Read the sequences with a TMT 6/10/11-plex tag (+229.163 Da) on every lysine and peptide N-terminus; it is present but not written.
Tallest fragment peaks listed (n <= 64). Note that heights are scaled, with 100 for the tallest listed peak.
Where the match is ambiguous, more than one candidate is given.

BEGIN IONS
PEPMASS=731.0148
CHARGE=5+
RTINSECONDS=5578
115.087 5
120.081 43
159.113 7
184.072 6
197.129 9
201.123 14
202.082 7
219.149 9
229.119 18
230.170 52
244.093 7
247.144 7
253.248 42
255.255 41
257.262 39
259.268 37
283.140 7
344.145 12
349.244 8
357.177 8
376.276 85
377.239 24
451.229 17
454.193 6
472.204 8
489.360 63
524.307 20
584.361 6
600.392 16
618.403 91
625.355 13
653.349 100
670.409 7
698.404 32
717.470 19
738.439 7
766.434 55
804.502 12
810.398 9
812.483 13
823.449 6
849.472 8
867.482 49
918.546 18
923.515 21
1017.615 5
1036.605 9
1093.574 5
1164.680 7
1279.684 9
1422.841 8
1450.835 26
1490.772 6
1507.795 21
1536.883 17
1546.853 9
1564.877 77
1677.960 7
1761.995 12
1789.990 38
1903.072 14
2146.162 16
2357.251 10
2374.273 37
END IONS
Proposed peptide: FFEITPEKNPQLQDLDIFVNSVEIK, probability 0.99
Chemical formula: C161[13C]12H271N34[15N]3O48
Calculated mass: 3650.0216 Da
Mass error: +4.4 ppm
Explained intensity: 78%
Observed mass: 3650.038 Da
Order not shown by the fragments: P6-E7, P10-Q11, Q13-D14, L15-D16
Matched peaks: imm F = 120.081 | int NS-18 = 184.072 | int DL-28 = 201.123 | int NS = 202.082 | int FV-28 = 219.149 | int DL = 229.119 | tag ion = 230.170 | int QD = 244.093 | int FV = 247.144 | int DLD = 344.145 | a1 = 349.244 | int LQD = 357.177 | y1 = 376.276 | b1 = 377.239 | int QDLD = 472.204 | y2 = 489.360 | b2 = 524.307 | int PEK = 584.361 | y3-18 = 600.392 | y3 = 618.403 | a3 = 625.355 | b3 = 653.349 | int PEKN = 698.404 | y4 = 717.470 | a4 = 738.439 | b4 = 766.434 | y5 = 804.502 | b5-18 = 849.472 | b5 = 867.482 | y6 = 918.546 | int PEKNPQ = 923.515 | y7 = 1017.615 | b7 = 1093.574 | y8 = 1164.680 | a8 = 1422.841 | b8 = 1450.835 | a9 = 1536.883 | b9 = 1564.877 | a11 = 1761.995 | b11 = 1789.990 | b12 = 1903.072 | b14 = 2146.162 | b16-17 = 2357.251 | b16 = 2374.273

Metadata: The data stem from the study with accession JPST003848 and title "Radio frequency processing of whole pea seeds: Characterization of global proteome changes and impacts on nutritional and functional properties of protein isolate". The specimen is from Lathyrus oleraceus subsp. oleraceus. The sample: material: seed protein isolate. The protease used was trypsin. Tandem mass spectra were obtained on Q Exactive.